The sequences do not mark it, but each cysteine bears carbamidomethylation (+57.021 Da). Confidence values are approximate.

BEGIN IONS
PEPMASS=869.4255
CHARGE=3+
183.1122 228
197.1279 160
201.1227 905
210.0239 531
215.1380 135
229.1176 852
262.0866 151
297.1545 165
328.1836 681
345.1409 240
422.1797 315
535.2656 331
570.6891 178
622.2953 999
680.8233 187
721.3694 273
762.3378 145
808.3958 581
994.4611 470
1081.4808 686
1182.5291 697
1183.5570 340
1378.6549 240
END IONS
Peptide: DIVITQDELSNPVTSGESVSISCR (confidence 0.90)
Elemental formula: C107H180N30O43S | Monoisotopic mass: 2605.2541 Da | Precursor error: +0.2 ppm | Matched intensity: 82% | Bond coverage: 11 of 23 | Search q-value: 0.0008 | Measured neutral mass: 2605.255 Da
Fragment annotation:
422.1797: y3
535.2656: y4
622.2953: y5
721.3694: y6
808.3958: y7
994.4611: y9
1081.4808: y10
1182.5291: y11
1378.6549: y13
229.1176: b2
328.1836: b3
680.8233: y13-H2O++
201.1227: a2
197.1279: int PV
215.1380: int IT
345.1409: int TQD

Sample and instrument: The sample was taken from Mus musculus. The sample: strain: C57BL/6J; material: testis; time: 8 weeks of age; extract: calmodulin immunoprecipitation eluate. The sample was digested using trypsin. Mass spectrometer used: Q Exactive HF. Multiply charged fragments may be listed at their singly charged m/z, since the data were charge-deconvoluted.